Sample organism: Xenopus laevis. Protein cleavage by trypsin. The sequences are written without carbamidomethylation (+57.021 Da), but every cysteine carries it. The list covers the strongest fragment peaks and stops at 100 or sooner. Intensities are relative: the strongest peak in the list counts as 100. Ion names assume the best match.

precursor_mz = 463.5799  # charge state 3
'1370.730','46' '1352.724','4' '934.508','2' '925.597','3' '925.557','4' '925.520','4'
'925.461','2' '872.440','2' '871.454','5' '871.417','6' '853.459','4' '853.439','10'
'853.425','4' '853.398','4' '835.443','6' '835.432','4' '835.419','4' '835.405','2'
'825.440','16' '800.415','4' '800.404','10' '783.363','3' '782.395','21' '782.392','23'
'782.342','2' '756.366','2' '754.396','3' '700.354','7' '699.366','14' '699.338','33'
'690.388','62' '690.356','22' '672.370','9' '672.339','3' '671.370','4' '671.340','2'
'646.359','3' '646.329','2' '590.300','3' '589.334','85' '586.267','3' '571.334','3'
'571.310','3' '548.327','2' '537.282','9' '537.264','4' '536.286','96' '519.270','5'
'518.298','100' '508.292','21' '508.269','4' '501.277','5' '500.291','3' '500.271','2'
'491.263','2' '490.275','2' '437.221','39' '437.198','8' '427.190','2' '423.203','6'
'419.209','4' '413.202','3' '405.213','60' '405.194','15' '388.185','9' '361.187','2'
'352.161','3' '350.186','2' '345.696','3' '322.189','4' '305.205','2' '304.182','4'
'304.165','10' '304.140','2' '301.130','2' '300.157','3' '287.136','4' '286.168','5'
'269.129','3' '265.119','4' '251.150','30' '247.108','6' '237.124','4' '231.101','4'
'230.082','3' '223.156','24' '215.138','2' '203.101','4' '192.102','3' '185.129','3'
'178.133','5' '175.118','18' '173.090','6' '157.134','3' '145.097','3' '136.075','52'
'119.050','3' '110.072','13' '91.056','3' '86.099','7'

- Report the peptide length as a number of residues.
  A total of 12 residues.

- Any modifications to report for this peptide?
  The answer is no.

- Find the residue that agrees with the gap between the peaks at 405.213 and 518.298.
  They sit 113.085 apart, and that matches leucine or isoleucine (L/I) (residue mass 113.084).

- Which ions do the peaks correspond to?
  86.10 L/I immonium, 110.07 H immonium, 136.08 Y immonium, 145.10 internal TA-CO, 157.13 internal IA-CO, 173.09 internal TA, 175.12 y1, 185.13 internal IA, 203.10 y3 2+, 215.14 internal LT, 223.16 a2, 231.10 internal TE, 237.12 internal YT-CO, 247.11 internal YT-H2O, 251.15 b2, 265.12 internal YT, 286.17 y5-H2O 2+, 287.14 y2-NH3, 300.16 internal IAD, 304.17 y2, 304.18 b3-H2O, 322.19 b3, 345.70 y6 2+, 350.19 b6 2+, 388.19 y3-NH3, 405.21 y3, 419.21 b4-H2O, 437.22 b4, 500.29 y4-H2O, 501.28 y4-NH3, 508.29 a5, 518.30 y4, 536.29 b5, 537.28 b5 13C, 571.31 y5-H2O, 589.33 y5, 672.37 y6-H2O, 690.39 y6, 699.34 b6, 782.39 b7-H2O, 800.40 b7, 835.43 y7-H2O, 853.43 b8-H2O, 853.44 y7, 871.42 b8, 934.51 y8-H2O

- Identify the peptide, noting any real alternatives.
  HIADVYTALTER
Conf.: confident, 99%

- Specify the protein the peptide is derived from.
  Albumin B (alb-b, P14872), residues 33 to 44; the same sequence is also encoded elsewhere (other genes: 3).

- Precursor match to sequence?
  +6.0 ppm, based on a calculated m/z of 463.5771.

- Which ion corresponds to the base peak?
  For m/z 518.298, the assignment is y4: the last 4 residues (LTER), charge 1+.

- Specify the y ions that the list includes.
  y1, y2, y3, y4, y5, y6 and y7.